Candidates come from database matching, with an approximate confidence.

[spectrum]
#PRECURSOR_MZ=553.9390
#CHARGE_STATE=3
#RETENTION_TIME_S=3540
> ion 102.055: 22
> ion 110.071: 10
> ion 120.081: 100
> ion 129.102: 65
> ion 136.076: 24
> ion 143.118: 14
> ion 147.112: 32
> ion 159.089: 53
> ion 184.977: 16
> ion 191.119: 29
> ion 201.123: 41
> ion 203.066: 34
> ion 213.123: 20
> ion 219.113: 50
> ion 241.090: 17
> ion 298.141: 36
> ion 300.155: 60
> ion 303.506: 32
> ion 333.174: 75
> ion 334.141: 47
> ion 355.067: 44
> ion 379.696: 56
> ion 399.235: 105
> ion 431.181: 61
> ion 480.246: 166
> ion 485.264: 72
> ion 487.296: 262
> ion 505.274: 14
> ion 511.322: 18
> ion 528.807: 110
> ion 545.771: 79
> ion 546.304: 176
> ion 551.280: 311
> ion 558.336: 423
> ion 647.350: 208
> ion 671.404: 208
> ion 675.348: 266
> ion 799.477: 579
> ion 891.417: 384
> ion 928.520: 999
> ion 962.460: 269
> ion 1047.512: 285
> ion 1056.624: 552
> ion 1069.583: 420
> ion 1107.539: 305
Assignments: 147.112 y1 +K | 333.174 y3 +AD | 480.246 y4 +F | 551.280 y5 +A | 399.235 b3 +RLE | 546.304 b4 +F | 675.348 b5 +E | 891.417 b7 +TD | 962.460 b8 +A | 129.102 y1-H2O | 191.119 b3-H2O(2+) | 379.696 b6-H2O(2+) | 647.350 a5 | 334.141 int DAF | 102.055 E immonium | 120.081 F immonium
Candidate sequences:
- RLEFETDAFAFADK (confident)
Modified residues: none
Molecular formula: C76H110N18O24
Theoretical neutral mass: 1658.7940 Da
Precursor mass error: +0.7 ppm
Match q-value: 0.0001
From protein: TPM domain-containing protein (CHLRE_03g182150v5, A8JH60)
Organism: Chlamydomonas reinhardtii

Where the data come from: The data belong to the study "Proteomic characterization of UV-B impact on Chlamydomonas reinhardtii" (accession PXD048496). The sample derives from Chlamydomonas reinhardtii. Sample conditions: material: cells, membrane-enriched pellet; treatment: control (UV-B blocked); time: 16 h; medium: High Salt Medium. Proteolysis: trypsin. Spectra were acquired on Q Exactive HF.